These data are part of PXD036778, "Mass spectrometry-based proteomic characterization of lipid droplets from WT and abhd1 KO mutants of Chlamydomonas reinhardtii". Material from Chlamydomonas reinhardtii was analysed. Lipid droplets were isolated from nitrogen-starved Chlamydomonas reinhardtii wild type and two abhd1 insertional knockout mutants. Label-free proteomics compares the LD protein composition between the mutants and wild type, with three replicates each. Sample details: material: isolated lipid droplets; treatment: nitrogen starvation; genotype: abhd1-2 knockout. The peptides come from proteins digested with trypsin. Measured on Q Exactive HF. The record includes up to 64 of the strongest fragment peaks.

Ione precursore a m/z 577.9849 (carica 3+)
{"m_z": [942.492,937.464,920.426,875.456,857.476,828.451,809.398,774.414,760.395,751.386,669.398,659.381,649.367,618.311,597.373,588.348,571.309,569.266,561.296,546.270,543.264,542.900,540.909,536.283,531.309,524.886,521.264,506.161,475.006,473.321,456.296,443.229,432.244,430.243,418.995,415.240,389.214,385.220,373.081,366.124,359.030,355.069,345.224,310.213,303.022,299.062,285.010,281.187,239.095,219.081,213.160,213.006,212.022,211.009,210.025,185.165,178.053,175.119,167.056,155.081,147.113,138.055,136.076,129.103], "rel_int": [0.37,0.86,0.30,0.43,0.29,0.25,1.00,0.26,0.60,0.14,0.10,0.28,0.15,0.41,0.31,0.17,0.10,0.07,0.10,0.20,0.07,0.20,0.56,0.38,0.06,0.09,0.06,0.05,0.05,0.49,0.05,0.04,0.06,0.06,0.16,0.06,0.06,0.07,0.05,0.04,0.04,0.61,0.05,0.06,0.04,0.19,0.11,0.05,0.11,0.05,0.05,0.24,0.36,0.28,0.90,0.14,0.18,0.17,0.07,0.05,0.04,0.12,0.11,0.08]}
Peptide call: LVVREPYTDADLRGK (0.99)
Mods: none
Elemental formula: C76H126N22O24
Calculated mass: 1730.9315 Da
Bonds covered: 8 of 14
Fragment annotation:
- 147.113: y1
- 473.321: y4
- 588.348: y5
- 659.381: y6
- 774.414: y7
- 875.456: y8
- 760.395: y13^2+
- 213.160: b2
- 597.373: b5
- 129.103: y1-H2O
- 456.296: y4-NH3
- 751.386: y13-H2O^2+
- 185.165: a2
- 385.220: internal VRE
- 546.270: internal REPY
- 136.076: Y immonium